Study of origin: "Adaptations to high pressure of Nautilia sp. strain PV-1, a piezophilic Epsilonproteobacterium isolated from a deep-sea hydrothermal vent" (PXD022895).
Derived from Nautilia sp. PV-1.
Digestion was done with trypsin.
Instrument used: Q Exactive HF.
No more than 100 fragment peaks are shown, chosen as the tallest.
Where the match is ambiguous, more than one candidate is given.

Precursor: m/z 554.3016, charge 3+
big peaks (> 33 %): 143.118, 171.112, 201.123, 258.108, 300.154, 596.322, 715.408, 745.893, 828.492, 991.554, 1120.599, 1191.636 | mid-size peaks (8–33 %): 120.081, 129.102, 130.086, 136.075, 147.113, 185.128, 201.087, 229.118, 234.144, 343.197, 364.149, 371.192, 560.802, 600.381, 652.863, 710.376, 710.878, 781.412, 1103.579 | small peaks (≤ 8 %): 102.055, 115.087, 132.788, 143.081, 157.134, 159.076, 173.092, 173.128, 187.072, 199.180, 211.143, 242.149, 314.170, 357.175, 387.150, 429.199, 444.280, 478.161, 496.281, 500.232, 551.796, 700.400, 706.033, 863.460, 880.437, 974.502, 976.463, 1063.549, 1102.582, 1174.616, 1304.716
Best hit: VAADIAEYLDRPLSK
Assignment confidence: 0.99
PTMs: none
Calculated mass: 1659.8832 Da
Precursor mass error: -0.1 ppm
Explained intensity: 92%
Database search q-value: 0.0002
Protein: Ribose-phosphate pyrophosphokinase (prs, B9L802)
Location: 14-28
Precursor neutral mass: 1659.883 Da
Identified fragments: imm. E at 102.055, internal AA-28 at 115.087, y1-18 at 129.102, y1-17 at 130.086, imm. Y at 136.075, internal AA at 143.081, a2 at 143.118, y1 at 147.113, internal IA-28 at 157.134, internal AD-28 at 159.076, b2 at 171.112, internal AE-28 at 173.092, internal LS-28 at 173.128, internal IA at 185.128, internal AD at 187.072, internal AE at 201.087, internal LS at 201.123, internal PL at 211.143, internal DI at 229.118, y2 at 234.144, b3 at 242.149, internal AAD at 258.108, internal ADI at 300.154, internal IAE at 314.170, b4 at 357.175, internal AEY at 364.149, internal AADI at 371.192, internal DIAE at 429.199, y4 at 444.280, y8^2 at 496.281, y9-18^2 at 551.796, y9^2 at 560.802, y10^2 at 596.322, y5 at 600.381, y11^2 at 652.863, y12^2 at 710.376, y12^2+i at 710.878, y6 at 715.408, y13^2 at 745.893, y14^2 at 781.412, y7 at 828.492, y8 at 991.554, y9-18 at 1102.582, y9-17 at 1103.579, y9 at 1120.599, y10-17 at 1174.616, y10 at 1191.636, y11 at 1304.716